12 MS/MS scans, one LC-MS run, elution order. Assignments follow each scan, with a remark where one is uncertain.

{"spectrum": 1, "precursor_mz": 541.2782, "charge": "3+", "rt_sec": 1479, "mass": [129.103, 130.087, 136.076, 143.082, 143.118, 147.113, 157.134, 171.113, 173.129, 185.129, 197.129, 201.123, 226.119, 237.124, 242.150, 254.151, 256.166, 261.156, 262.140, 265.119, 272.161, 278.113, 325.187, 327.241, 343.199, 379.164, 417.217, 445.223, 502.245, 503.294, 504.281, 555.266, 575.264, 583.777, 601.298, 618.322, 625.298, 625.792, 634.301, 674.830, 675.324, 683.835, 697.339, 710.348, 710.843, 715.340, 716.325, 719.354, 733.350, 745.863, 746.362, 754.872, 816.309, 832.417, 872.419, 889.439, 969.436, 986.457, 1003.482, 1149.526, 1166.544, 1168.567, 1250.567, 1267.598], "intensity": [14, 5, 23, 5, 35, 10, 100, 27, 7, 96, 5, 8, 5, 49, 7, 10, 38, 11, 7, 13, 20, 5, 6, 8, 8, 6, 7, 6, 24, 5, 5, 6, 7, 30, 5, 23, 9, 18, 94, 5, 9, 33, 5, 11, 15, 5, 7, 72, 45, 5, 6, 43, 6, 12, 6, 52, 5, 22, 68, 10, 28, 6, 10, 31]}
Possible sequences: {"LAAVTYNGVDNNKN(+0.98)K": 0.50, "LAAVTYNGVDNN(+0.98)KNK": 0.25, "LAAVTYNGVDN(+0.98)NKNK": 0.20}
From protein: Septin-7 (SEPTIN7, Q16181)
Location: 314-328
Annotation (top candidate): 147.113: y1, 262.140: y2, 504.281: y4, 618.322: y5, 733.350: y6, 832.417: y7, 889.439: y8, 445.223: y8++, 1003.482: y9, 502.245: y9++, 1166.544: y10, 583.777: y10++, 1267.598: y11, 634.301: y11++, 683.835: y12++, 719.354: y13++, 754.872: y14++, 185.129: b2, 256.166: b3, 129.103: y1-H2O, 130.087: y1-NH3, 601.298: y5-NH3, 715.340: y6-H2O, 716.325: y6-NH3, 872.419: y8-NH3, 986.457: y9-NH3, 1149.526: y10-NH3, 575.264: y10-NH3++, 1250.567: y11-NH3, 625.298: y11-H2O++, 625.792: y11-NH3++, 674.830: y12-H2O++, 675.324: y12-NH3++, 710.348: y13-H2O++, 710.843: y13-NH3++, 745.863: y14-H2O++, 746.362: y14-NH3++, 157.134: a2, 143.082: int(AA), 143.118: int(AV-CO), 171.113: int(AV), 173.129: int(VT-CO), 201.123: int(VT), 237.124: int(TY-CO), 242.150: int(AAV), 254.151: int(AVT-H2O), 265.119: int(TY), 272.161: int(AVT), 278.113: int(YN), 343.199: int(AAVT), 379.164: int(TYN), 136.076: imm. Y

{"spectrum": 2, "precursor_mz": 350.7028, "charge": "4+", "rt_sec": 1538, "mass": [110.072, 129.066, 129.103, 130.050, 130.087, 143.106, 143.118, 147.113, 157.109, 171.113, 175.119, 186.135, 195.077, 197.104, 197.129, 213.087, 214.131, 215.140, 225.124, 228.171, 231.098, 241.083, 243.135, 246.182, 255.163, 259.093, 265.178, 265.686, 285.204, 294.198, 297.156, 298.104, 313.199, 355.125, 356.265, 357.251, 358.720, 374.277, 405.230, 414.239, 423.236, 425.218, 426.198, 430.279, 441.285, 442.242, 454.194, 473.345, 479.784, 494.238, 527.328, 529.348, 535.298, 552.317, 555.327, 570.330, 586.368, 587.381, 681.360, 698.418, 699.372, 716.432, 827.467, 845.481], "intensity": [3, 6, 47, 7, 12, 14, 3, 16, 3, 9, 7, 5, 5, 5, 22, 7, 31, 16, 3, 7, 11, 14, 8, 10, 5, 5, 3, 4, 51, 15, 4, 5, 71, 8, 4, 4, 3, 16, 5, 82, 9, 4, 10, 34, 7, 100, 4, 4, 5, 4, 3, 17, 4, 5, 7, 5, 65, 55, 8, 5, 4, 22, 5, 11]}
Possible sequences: {"RGVEIEEGGVKVK": 0.99}
Elemental formula: C60H106N18O20
Bonds covered: 11 of 12
From protein: Septin-1 (SEPTIN1, Q8WYJ6)
Location: 77-89
Annotation: 147.113: y1, 246.182: y2, 374.277: y3, 473.345: y4, 265.686: y5++, 294.198: y6++, 716.432: y7, 358.720: y7++, 845.481: y8, 479.784: y9++, 214.131: b2, 313.199: b3, 442.242: b4, 555.327: b5, 129.103: y1-H2O, 130.087: y1-NH3, 228.171: y2-H2O, 356.265: y3-H2O, 357.251: y3-NH3, 698.418: y7-H2O, 827.467: y8-H2O, 414.239: y8-H2O++, 535.298: y10-H2O++, 197.104: b2-NH3, 425.218: b4-NH3, 186.135: a2, 285.204: a3, 527.328: a5, 215.140: int(EI-CO), 225.124: int(EI-H2O), 231.098: int(EE-CO), 241.083: int(EE-H2O), 243.135: int(EI), 259.093: int(EE)

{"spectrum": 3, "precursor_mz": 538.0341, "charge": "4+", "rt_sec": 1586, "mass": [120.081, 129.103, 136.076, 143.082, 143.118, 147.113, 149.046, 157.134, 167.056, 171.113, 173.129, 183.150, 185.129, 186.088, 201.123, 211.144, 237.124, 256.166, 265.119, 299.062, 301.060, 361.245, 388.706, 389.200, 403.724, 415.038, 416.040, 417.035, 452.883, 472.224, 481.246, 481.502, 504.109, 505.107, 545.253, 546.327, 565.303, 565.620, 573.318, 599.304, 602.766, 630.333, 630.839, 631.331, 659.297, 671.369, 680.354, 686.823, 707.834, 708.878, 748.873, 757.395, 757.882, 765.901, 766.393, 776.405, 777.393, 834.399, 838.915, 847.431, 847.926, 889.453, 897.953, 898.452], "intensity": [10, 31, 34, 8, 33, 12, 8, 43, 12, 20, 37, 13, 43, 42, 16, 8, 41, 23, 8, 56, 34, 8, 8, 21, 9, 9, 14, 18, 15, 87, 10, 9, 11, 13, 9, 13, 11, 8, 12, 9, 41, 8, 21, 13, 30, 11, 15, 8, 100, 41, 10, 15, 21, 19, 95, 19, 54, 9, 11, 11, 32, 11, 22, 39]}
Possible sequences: {"LAAVTYNGVDN(+0.98)NKNKGQLTK": 0.30, "LAAVTYNGVDNN(+0.98)KNKGQLTK": 0.30, "LAAVTYNGVDNNKN(+0.98)KGQLTK": 0.25}
From protein: Septin-7 (SEPTIN7, Q16181)
Location: 314-333
Annotation (top candidate): 147.113: y1, 361.245: y3, 546.327: y5, 573.318: y10++, 630.839: y11++, 708.878: y13++, 765.901: y14++, 847.431: y15++, 897.953: y16++, 185.129: b2, 256.166: b3, 129.103: y1-H2O, 671.369: y12-H2O++, 757.395: y14-NH3++, 838.915: y15-NH3++, 889.453: y16-NH3++, 157.134: a2, 136.076: imm. Y, 898.452: y16++ M+1

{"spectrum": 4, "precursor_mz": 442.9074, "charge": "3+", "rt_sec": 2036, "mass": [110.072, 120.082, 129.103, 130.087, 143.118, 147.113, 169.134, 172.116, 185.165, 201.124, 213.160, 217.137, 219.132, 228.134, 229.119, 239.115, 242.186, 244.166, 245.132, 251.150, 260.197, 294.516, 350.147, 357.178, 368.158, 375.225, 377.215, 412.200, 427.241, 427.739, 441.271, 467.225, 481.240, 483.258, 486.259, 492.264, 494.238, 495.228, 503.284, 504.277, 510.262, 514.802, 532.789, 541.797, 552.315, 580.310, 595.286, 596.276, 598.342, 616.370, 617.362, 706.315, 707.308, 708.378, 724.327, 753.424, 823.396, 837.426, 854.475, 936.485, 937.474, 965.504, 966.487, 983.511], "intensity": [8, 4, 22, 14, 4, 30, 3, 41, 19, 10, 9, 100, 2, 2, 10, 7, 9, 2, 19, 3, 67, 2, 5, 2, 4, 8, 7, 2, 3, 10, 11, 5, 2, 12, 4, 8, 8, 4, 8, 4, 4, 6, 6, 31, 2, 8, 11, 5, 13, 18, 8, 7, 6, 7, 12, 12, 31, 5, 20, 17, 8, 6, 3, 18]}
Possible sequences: {"MLVQ(+0.98)THLQDLK": 0.99}
Elemental formula: C58H99N15O18S
Bonds covered: 10 of 10
From protein: Septin-1 (SEPTIN1, Q8WYJ6)
Location: 273-283
Annotation: 147.113: y1, 260.197: y2, 375.225: y3, 503.284: y4, 616.370: y5, 753.424: y6, 377.215: y6++, 854.475: y7, 427.739: y7++, 983.511: y8, 492.264: y8++, 541.797: y9++, 598.342: y10++, 245.132: b2, 129.103: y1-H2O, 130.087: y1-NH3, 242.186: y2-H2O, 486.259: y4-NH3, 965.504: y8-H2O, 966.487: y8-NH3, 483.258: y8-H2O++, 532.789: y9-H2O++, 217.137: a2, 185.165: int(LV-CO), 201.124: int(VQ(+0.98)-CO), 213.160: int(LV), 229.119: int(VQ(+0.98)), 239.115: int(TH), 251.150: int(HL), 350.147: int(Q(+0.98)TH-H2O), 357.178: int(LQD), 368.158: int(Q(+0.98)TH), 467.225: int(VQ(+0.98)TH), 481.240: int(Q(+0.98)THL), 494.238: int(HLQD), 110.072: imm. H

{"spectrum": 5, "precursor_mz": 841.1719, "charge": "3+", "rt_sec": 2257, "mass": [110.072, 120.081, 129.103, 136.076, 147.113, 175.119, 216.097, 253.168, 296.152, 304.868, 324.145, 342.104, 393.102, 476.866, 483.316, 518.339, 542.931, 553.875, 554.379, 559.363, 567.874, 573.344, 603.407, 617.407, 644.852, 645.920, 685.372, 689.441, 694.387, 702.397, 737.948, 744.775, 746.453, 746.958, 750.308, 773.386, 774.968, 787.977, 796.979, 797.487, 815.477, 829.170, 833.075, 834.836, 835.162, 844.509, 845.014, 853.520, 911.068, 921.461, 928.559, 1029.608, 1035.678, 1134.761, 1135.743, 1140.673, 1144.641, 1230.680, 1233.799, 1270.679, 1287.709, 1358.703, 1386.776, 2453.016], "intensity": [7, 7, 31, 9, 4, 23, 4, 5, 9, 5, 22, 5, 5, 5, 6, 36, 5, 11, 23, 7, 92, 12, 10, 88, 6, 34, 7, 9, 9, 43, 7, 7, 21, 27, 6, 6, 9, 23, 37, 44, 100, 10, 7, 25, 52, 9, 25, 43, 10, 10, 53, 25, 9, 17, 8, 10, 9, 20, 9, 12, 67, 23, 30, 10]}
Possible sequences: {"KIKDRLPLAVVGSNTIIEVNGKR via the M+1 peak": 0.90}
Elemental formula: C111H198N34O32
Bonds covered: 11 of 22
From protein: Septin-7 (SEPTIN7, Q16181)
Location: 239-261
Annotation: 175.119: y1, 573.344: y5, 702.397: y6, 815.477: y7, 928.559: y8, 1029.608: y9, 1230.680: y11, 1287.709: y12, 1386.776: y13, 1035.678: b9, 518.339: b9++, 567.874: b10++, 1233.799: b11, 617.407: b11++, 645.920: b12++, 689.441: b13++, 746.453: b14++, 796.979: b15++, 853.520: b16++, 685.372: y6-NH3, 1270.679: y12-NH3, 559.363: b10-NH3++, 737.948: b14-NH3++, 787.977: b15-H2O++, 844.509: b16-H2O++, 845.014: b16-NH3++, 834.836: prec-H2O+++, 835.162: prec-NH3+++, 216.097: int(NT), 746.958: b14++ M+1, 797.487: b15++ M+1

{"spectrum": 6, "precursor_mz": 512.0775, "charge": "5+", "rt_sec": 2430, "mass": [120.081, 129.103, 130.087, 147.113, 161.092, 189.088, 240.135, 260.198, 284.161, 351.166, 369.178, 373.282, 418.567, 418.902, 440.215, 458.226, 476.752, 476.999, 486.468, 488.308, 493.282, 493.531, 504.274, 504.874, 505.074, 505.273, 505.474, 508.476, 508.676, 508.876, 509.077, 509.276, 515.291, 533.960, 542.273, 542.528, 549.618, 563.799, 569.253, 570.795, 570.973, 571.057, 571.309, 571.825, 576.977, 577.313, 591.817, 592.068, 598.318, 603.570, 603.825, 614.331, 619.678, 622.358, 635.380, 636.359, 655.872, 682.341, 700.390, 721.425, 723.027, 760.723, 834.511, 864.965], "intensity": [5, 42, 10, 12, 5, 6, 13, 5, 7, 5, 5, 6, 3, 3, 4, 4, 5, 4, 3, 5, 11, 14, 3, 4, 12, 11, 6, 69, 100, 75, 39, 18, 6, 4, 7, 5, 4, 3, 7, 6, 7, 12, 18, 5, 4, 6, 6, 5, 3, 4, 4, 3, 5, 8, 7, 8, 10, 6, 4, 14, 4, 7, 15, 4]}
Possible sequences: {"EKEAELKEAEKELHEKFDLLK": 0.99}
Elemental formula: C114H186N28O38
Bonds covered: 12 of 20
From protein: Septin-11 (SEPTIN11, Q9NVA2)
Location: 351-371
Annotation: 147.113: y1, 260.198: y2, 373.282: y3, 488.308: y4, 635.380: y5, 515.291: y8++, 571.825: y9++, 636.359: y10++, 533.960: y13+++, 864.965: y14++, 576.977: y14+++, 619.678: y15+++, 458.226: b4, 129.103: y1-H2O, 130.087: y1-NH3, 240.135: b2-H2O, 369.178: b3-H2O, 440.215: b4-H2O, 569.253: b5-H2O, 682.341: b6-H2O, 508.476: prec-H2O^5, 508.676: prec-NH3^5, 542.273: int(HEKF), 120.081: imm. F, 508.876: prec-NH3^5 M+1, 509.077: prec-NH3^5 M+2, 509.276: prec-NH3^5 M+3, 577.313: y14+++ M+1

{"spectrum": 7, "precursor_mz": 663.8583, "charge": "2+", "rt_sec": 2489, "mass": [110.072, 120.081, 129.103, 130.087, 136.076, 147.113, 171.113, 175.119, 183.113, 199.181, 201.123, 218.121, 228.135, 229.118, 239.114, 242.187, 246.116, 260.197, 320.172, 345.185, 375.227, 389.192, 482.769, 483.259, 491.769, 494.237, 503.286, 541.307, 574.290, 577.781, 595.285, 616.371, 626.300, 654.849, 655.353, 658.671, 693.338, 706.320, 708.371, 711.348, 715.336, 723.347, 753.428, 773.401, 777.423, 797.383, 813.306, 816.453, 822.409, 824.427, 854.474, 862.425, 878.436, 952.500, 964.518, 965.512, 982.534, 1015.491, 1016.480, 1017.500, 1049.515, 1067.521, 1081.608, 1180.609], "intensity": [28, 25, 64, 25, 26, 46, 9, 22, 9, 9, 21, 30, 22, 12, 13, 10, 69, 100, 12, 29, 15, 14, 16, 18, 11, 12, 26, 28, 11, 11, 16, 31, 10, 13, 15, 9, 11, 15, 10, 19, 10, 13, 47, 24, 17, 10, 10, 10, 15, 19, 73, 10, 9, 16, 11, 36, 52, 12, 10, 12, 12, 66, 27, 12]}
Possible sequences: {"MLVQ(+0.98)THLQDLK": 0.75, "MLVQTHLQDLK via the M+1 peak": 0.25}
From protein: Septin-1 (SEPTIN1, Q8WYJ6)
Location: 273-283
Annotation (top candidate): 147.113: y1, 260.197: y2, 375.227: y3, 503.286: y4, 616.371: y5, 753.428: y6, 854.474: y7, 574.290: b5, 711.348: b6, 824.427: b7, 952.500: b8, 1067.521: b9, 1180.609: b10, 129.103: y1-H2O, 130.087: y1-NH3, 242.187: y2-H2O, 965.512: y8-H2O, 483.259: y8-H2O++, 693.338: b6-H2O, 1049.515: b9-H2O, 654.849: prec-H2O++, 655.353: prec-NH3++, 201.123: int(VQ(+0.98)-CO), 229.118: int(VQ(+0.98)), 239.114: int(TH), 494.237: int(HLQD), 110.072: imm. H

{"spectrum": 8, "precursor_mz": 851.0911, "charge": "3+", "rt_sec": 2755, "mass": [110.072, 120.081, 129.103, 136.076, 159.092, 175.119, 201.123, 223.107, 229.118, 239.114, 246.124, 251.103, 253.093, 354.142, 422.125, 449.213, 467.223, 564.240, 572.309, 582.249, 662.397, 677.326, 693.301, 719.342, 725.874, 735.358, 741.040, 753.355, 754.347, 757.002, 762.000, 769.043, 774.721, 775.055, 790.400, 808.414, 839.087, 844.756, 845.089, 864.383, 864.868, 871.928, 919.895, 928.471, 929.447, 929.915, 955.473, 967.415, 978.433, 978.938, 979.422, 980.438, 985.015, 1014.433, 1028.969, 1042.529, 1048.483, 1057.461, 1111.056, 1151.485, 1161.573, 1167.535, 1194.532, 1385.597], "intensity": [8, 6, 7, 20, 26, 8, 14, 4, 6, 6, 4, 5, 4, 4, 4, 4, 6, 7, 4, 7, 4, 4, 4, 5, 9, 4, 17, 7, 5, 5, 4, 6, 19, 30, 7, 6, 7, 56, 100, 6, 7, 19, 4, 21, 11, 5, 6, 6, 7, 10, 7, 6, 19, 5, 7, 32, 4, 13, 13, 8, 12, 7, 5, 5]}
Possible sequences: {"EVTHDLLYEGYRARC(+57.02)LQSLAR via the M+1 peak": 0.90}
Elemental formula: C110H176N34O34S
Bonds covered: 9 of 20
From protein: Septin-1 (SEPTIN1, Q8WYJ6)
Location: 284-304
Annotation: 175.119: y1, 725.874: y12++, 790.400: y13++, 871.928: y14++, 928.471: y15++, 985.015: y16++, 1042.529: y17++, 1111.056: y18++, 741.040: y18+++, 1161.573: y19++, 774.721: y19+++, 229.118: b2, 467.223: b4, 582.249: b5, 808.414: b7, 449.213: b4-H2O, 564.240: b5-H2O, 677.326: b6-H2O, 201.123: a2, 844.756: prec-H2O+++, 845.089: prec-NH3+++, 239.114: int(TH), 253.093: int(HD), 110.072: imm. H, 136.076: imm. Y, 775.055: y19+++ M+1

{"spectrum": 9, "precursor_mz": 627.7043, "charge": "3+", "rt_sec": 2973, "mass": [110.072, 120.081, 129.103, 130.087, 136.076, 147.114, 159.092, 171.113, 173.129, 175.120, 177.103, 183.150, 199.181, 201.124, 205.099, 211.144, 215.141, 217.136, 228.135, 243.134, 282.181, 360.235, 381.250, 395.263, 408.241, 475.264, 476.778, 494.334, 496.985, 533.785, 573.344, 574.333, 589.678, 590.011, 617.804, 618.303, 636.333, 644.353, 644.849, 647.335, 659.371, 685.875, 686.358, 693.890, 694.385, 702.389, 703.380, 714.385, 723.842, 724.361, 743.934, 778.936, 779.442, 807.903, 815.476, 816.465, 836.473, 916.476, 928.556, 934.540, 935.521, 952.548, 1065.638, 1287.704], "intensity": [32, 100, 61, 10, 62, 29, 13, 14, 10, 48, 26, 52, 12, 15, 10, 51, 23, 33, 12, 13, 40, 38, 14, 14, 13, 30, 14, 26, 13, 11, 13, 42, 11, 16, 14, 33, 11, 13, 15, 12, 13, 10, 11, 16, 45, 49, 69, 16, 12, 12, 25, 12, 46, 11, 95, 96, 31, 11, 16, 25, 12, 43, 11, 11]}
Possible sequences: {"LPLAVVGSNTIIEVNGKR via the M+1 peak": 0.90}
Elemental formula: C83H146N24O25
Bonds covered: 12 of 17
From protein: Septin-7 (SEPTIN7, Q16181)
Location: 244-261
Annotation: 175.120: y1, 360.235: y3, 573.344: y5, 702.389: y6, 815.476: y7, 408.241: y7++, 928.556: y8, 1287.704: y12, 644.353: y12++, 693.890: y13++, 778.936: y15++, 589.678: y17+++, 211.144: b2, 395.263: b4, 494.334: b5, 952.548: b10, 1065.638: b11, 934.540: b10-H2O, 935.521: b10-NH3, 183.150: a2, 282.181: int(PLA), 381.250: int(PLAV), 590.011: y17+++ M+1, 644.849: y12++ M+1, 694.385: y13++ M+1, 779.442: y15++ M+1

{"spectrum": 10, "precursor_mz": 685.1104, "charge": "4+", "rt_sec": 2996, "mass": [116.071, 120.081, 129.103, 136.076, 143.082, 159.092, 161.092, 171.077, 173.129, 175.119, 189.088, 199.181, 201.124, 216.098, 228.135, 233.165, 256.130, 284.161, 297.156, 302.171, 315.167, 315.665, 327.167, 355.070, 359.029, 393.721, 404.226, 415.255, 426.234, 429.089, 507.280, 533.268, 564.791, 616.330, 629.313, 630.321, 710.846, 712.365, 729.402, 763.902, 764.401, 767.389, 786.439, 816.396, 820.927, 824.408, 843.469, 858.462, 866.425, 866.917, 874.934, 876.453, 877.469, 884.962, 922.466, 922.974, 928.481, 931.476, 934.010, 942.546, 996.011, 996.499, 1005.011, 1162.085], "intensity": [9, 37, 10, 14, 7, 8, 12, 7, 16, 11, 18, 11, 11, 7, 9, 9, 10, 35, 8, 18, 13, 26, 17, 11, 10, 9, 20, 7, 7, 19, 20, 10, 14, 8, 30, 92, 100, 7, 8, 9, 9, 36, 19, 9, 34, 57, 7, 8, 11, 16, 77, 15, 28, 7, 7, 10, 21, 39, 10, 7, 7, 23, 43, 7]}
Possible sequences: {"STLINSLFLTNLYEDRQVPEASAR": 0.99}
Elemental formula: C120H193N33O40
Bonds covered: 16 of 23
From protein: Septin-1 (SEPTIN1, Q8WYJ6)
Location: 44-67
Annotation: 175.119: y1, 404.226: y4, 533.268: y5, 630.321: y6, 315.665: y6++, 507.280: y9++, 564.791: y10++, 629.313: y11++, 710.846: y12++, 767.389: y13++, 824.408: y14++, 874.934: y15++, 931.476: y16++, 1162.085: y20++, 189.088: b2, 302.171: b3, 415.255: b4, 616.330: b6, 712.365: y7-NH3, 866.425: y15-NH3++, 922.466: y16-H2O++, 171.077: b2-H2O, 284.161: b3-H2O, 996.011: b17-H2O++, 996.499: b17-NH3++, 161.092: a2, 173.129: int(SL-CO), 201.124: int(SL), 216.098: int(TN), 228.135: int(IN), 297.156: int(INS-H2O), 315.167: int(INS), 120.081: imm. F, 136.076: imm. Y, 922.974: y16-H2O++ M+1

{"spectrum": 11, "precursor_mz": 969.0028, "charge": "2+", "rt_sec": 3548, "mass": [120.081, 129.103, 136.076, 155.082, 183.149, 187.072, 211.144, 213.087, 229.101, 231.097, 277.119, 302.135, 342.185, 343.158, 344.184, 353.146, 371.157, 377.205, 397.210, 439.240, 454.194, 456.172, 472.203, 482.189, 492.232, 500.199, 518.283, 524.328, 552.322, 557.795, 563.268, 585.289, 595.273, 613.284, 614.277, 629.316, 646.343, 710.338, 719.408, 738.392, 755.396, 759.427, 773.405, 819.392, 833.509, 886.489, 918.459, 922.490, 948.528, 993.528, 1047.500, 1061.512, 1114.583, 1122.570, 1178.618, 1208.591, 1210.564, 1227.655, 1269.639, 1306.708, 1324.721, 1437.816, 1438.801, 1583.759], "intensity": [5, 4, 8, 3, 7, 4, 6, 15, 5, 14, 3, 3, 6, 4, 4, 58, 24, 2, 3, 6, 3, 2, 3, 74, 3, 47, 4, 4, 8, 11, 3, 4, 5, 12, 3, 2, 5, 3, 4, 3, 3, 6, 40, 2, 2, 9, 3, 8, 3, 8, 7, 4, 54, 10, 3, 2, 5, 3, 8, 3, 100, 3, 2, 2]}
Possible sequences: {"(-17.03)-QSATEIPLPMLPLADTEK": 0.99}
Elemental formula: C86H141N19O29S
Bonds covered: 10 of 17
From protein: Septin-1 (SEPTIN1, Q8WYJ6)
Location: 319-336
Annotation: 377.205: y3, 492.232: y4, 563.268: y5, 773.405: y7, 886.489: y8, 1114.583: y10, 557.795: y10++, 1324.721: y12, 1437.816: y13, 719.408: y13++, 371.157: b4, 500.199: b5, 613.284: b6, 710.338: b7, 129.103: y1-H2O, 755.396: y7-H2O, 1306.708: y12-H2O, 353.146: b4-H2O, 482.189: b5-H2O, 595.273: b6-H2O, 472.203: a5, 585.289: a6, 183.149: int(IP-CO), 187.072: int(AD), 211.144: int(IP), 213.087: int(TE-H2O), 229.101: int(PM), 231.097: int(TE), 302.135: int(ATE), 342.185: int(LPM), 344.184: int(TEI), 397.210: int(PLAD), 439.240: int(PLPM), 552.322: int(PLPML)
Probable co-eluting peptide: DDSYKPIVEYIDAQFEAYLQEELK, 3+, precursor 969.47. Ions: 518.283: y4, 646.343: y5, 759.427: y6, 819.392: b7, 918.459: b8, 922.490: y7, 993.528: y8, 1047.500: b9, 1122.570: y9, 1210.564: b10, 1269.639: y10, 1583.759: y13

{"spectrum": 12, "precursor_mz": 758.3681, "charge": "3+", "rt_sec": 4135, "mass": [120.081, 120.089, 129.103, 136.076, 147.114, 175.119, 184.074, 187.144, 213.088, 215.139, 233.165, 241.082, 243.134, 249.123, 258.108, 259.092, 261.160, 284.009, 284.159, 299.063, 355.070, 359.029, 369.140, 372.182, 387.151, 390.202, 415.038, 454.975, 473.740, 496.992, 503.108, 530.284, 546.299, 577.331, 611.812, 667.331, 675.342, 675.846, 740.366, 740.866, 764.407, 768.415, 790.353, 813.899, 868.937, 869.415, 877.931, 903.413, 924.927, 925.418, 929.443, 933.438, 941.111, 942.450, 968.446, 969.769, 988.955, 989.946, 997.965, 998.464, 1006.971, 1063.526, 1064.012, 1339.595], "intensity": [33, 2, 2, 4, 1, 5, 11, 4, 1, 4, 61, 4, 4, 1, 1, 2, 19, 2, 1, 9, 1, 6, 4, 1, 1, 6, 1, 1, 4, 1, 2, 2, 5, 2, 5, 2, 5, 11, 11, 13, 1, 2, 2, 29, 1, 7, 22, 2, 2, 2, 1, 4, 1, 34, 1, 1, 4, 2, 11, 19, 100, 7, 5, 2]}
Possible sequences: {"FIEEQFEQYLRDESGLNR": 0.99}
Elemental formula: C100H149N27O34
Bonds covered: 13 of 17
From protein: Septin-1 (SEPTIN1, Q8WYJ6)
Location: 114-131
Annotation: 175.119: y1, 546.299: y5, 675.342: y6, 473.740: y8++, 530.284: y9++, 611.812: y10++, 675.846: y11++, 740.366: y12++, 813.899: y13++, 877.931: y14++, 942.450: y15++, 1006.971: y16++, 1063.526: y17++, 261.160: b2, 390.202: b3, 929.443: y8-NH3, 667.331: y11-NH3++, 869.415: y14-NH3++, 933.438: y15-H2O++, 997.965: y16-H2O++, 998.464: y16-NH3++, 233.165: a2, 215.139: int(IE-CO), 241.082: int(EE-H2O), 243.134: int(IE), 258.108: int(EQ), 259.092: int(EE), 369.140: int(EEQ-H2O), 387.151: int(EEQ), 120.081: imm. F, 136.076: imm. Y, 740.866: y12++ M+1

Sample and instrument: Species of origin: Homo sapiens. Cleavage enzyme: trypsin. Peptide fragmentation: HCD.